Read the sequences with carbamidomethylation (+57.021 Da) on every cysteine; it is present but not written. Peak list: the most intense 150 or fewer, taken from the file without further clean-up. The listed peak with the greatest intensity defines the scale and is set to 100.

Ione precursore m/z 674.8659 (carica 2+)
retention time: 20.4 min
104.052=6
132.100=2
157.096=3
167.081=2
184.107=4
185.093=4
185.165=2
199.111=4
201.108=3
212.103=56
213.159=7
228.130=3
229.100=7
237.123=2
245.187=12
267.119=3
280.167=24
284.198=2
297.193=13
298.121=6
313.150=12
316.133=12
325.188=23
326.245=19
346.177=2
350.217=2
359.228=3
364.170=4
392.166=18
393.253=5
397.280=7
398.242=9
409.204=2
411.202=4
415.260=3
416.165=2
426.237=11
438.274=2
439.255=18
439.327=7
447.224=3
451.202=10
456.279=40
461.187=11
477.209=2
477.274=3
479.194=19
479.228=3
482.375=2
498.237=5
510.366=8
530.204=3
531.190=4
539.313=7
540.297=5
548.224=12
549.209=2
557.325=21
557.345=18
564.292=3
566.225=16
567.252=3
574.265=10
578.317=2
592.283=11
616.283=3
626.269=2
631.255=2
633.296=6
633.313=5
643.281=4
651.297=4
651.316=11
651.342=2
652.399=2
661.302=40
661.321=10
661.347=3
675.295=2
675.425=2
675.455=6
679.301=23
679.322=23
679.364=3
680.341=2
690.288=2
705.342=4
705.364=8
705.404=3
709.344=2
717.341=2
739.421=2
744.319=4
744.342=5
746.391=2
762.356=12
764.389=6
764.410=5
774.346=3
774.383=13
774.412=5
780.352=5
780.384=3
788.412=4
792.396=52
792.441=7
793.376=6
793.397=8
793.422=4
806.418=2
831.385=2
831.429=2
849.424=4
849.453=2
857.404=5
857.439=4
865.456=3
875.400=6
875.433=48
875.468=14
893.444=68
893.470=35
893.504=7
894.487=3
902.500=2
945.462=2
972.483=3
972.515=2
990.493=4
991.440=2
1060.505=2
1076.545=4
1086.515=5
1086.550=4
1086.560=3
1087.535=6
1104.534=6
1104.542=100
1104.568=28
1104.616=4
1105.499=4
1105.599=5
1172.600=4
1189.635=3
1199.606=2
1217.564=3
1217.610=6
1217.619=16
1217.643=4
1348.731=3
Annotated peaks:
imm M 104.052
y1 132.100
a2 157.096
b2-H2O 167.081
int(PN-CO) 184.107
b2 185.093
int(TP) 199.111
int(PM-CO) 201.108
int(PN) 212.103
int(NI) 228.130
int(PM) 229.100
y2 245.187
b3-H2O 298.121
int(TPN) 313.150
b3 316.133
int(PNI) 325.188
y3 359.228
int(PMY) 392.166
int(SIIT) 415.260
int(ITPN) 426.237
y4-H2O 438.274
y4-NH3 439.255
a4 451.202
y4 456.279
b4-H2O 461.187
int(YSII) 477.274
b4 479.194
y5-H2O 539.313
y5-NH3 540.297
b5-H2O 548.224
y5 557.325
b5 566.225
int(PMYSI) 592.283
a6 651.316
y6-H2O 652.399
b6-H2O 661.302
b6 679.322
int(PMYSII) 705.364
a7 764.410
b7-H2O 774.383
b7 792.396
b7 iso1 793.397
a8 865.456
b8-H2O 875.433
b8 893.444
b9-H2O 972.483
b9 990.493
a10 1076.545
b10-H2O 1086.515
b10-NH3 1087.535
b10 1104.542
a11 1189.635
b11-H2O 1199.606
b11 1217.619
precursor 1348.731
Possible sequences:
1. SPMYSIITPNIL (prob. 99%)
Mods: none | Calculated monoisotopic mass: 1347.7108 Da | Precursor error: +4.8 ppm | Explained intensity: 61% | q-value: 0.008 | Source protein: Complement C3 (C3, P01024) | Location: 23-34 | Organism: Homo sapiens | Order not fixed by the main ion series: S1-P2

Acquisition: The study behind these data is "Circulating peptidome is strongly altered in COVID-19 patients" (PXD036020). Species sampled: Homo sapiens. Proteolytic digestion was not part of the sample preparation. Source instrument: Q Exactive Plus.